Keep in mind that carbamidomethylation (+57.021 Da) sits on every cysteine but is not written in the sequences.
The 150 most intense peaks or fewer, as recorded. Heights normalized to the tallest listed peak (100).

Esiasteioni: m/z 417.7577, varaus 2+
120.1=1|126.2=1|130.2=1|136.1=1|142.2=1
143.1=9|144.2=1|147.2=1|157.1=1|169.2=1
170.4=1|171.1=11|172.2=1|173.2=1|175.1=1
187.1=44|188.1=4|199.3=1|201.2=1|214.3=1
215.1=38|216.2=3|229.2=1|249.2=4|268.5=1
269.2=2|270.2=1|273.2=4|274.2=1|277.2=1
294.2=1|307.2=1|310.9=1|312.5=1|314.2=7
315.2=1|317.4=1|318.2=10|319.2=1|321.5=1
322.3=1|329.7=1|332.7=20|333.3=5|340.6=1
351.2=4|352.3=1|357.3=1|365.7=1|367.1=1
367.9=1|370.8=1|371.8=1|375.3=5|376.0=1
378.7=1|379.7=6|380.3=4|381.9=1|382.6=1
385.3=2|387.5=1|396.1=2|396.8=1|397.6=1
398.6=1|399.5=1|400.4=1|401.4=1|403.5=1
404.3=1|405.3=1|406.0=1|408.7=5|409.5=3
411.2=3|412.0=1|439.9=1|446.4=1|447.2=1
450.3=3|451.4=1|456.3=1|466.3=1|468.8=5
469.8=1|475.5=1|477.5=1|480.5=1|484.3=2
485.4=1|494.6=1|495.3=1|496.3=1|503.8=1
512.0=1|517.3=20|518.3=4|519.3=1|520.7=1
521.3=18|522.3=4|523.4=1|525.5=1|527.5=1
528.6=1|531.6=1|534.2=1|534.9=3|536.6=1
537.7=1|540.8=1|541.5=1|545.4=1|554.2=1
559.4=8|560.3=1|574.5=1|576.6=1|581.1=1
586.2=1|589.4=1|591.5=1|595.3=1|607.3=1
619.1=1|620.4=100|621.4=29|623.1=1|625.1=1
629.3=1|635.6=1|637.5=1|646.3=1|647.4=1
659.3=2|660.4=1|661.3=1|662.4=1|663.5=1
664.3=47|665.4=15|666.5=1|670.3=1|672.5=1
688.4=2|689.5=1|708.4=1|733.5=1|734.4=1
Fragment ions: 187.1 a(2); 215.1 b(2); 314.2 b(3); 351.2 y(3); 352.3 y(3) isotope; 385.3 b(4); 450.3 y(4); 451.4 y(4) isotope; 521.3 y(5); 522.3 y(5) isotope; 620.4 y(6); 621.4 y(6) isotope; 688.4 b(7); 689.5 b(7) isotope
Sequence: TLVAVGFK, probability 99%
Modifications: none; Calculated mass: 833.5011 Da; Precursor mass error: -0.3 ppm; Matched intensity: 49%; Precursor neutral mass: 833.501 Da

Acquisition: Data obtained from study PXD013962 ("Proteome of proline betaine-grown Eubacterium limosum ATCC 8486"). Species of origin: Eubacterium limosum. Anaerobic cultures harvested at OD600 0.45; cryogrinding, RIPA and urea/thiourea lysis, TCA precipitation, trypsin digestion; 2D LC (high-pH C18, 8 fractions, then low-pH C18) on Orbitrap Fusion with CID/ETD ion-trap MS2. Experimental condition: strain: ATCC 8486; material: cells; medium: defined medium with 50 mM proline betaine; treatment: growth substrate proline betaine. Proteolytic enzyme: trypsin. Instrument of acquisition: Orbitrap Fusion. Expect fragment mass errors of up to 0.5 m/z.